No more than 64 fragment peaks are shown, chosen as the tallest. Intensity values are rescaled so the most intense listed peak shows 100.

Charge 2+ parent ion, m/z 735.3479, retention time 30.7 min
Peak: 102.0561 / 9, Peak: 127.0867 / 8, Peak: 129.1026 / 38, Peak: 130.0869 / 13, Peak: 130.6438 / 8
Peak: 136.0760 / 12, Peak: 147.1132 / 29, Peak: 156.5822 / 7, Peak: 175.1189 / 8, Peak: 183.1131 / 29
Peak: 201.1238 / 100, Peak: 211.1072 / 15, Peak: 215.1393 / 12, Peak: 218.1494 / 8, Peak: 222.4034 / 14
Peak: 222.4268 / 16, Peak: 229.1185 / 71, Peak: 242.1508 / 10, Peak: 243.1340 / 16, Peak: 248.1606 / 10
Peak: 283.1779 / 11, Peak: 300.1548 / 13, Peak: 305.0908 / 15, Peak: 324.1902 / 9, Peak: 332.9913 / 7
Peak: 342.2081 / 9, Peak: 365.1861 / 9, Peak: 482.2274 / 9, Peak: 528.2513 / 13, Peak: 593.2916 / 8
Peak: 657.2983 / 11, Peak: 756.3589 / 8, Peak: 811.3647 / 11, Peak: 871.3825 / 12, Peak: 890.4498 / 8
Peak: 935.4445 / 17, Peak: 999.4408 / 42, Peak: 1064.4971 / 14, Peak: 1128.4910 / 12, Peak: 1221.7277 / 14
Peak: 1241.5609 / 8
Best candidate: EVLEGADVEYM(ox)AK
ID confidence: secure
PTMs: oxidation on M11; Elemental formula: C63H100N14O24S; Calculated mass: 1468.6756 Da; Intensity explained: 73%; Cleavages seen: 10 of 12; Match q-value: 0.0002; Organism: Sordaria macrospora; Measured neutral mass: 1468.681 Da; Order taken from the database: E1-V2, G5-A6
Marked peaks:
y1+ +K	147.1132
y2+ +A	218.1494
y3+ +M(ox)	365.1861
y4+ +Y	528.2513
y5+ +E	657.2983
y6+ +V	756.3589
y7+ +D	871.3825
y9+ +GA	999.4408
y10+ +E	1128.4910
y11+ +L	1241.5609
b2+ +EV	229.1185
b3+ +L	342.2081
y1-H2O+	129.1026
y1-NH3+	130.0869
y5-CH4SO+	593.2916
y9-CH4SO+	935.4445
y10-CH4SO+	1064.4971
b2-H2O+	211.1072
b3-H2O+	324.1902
a1+	102.0561
a2+	201.1238
LE-CO internal	215.1393
LE internal	243.1340
LEG internal	300.1548
imm. Y	136.0760

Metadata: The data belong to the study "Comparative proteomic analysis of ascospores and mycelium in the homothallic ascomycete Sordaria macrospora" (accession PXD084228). This sample is of Sordaria macrospora origin. The enzyme used for digestion was trypsin. The spectra come from Q Exactive HF, and fragmentation was by HCD.